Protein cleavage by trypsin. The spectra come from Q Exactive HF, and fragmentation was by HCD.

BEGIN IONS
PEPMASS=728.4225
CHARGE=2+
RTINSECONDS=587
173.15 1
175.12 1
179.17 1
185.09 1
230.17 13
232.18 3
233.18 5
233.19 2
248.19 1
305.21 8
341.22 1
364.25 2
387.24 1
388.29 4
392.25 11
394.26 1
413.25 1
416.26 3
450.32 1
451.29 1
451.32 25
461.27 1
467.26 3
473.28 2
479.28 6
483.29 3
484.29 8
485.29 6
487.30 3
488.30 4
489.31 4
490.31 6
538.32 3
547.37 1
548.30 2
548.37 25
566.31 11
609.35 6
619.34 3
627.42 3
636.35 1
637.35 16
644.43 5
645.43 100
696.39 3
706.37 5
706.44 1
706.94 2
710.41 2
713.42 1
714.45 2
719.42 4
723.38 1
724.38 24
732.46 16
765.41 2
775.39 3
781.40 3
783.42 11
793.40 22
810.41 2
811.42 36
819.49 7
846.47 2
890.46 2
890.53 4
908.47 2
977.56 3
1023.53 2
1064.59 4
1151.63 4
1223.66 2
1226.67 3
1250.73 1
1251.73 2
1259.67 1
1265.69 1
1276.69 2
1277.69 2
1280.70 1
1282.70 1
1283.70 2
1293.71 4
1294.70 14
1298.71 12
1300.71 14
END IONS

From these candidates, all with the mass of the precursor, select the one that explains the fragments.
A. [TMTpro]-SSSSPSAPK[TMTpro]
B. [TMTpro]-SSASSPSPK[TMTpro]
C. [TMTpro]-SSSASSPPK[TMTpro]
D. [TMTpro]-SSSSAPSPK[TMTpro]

Result: C, [TMTpro]-SSSASSPPK[TMTpro].

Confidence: very high
Fragment assignments: 185.09 int SP; 305.21 intact tag; 364.25 a1; 392.25 b1; 451.29 a2; 451.32 y1; 461.27 b2-H2O; 479.28 b2; 538.32 a3; 548.30 b3-H2O; 548.37 y2; 566.31 b3; 609.35 a4; 619.34 b4-H2O; 627.42 y3-H2O; 637.35 b4; 645.43 y3; 696.39 a5; 706.37 b5-H2O; 714.45 y4-H2O; 719.42 precursor-H2O^2; 724.38 b5; 732.46 y4; 783.42 a6; 793.40 b6-H2O; 811.42 b6; 819.49 y5; 890.46 b7-H2O; 890.53 y6; 908.47 b7; 977.56 y7; 1064.59 y8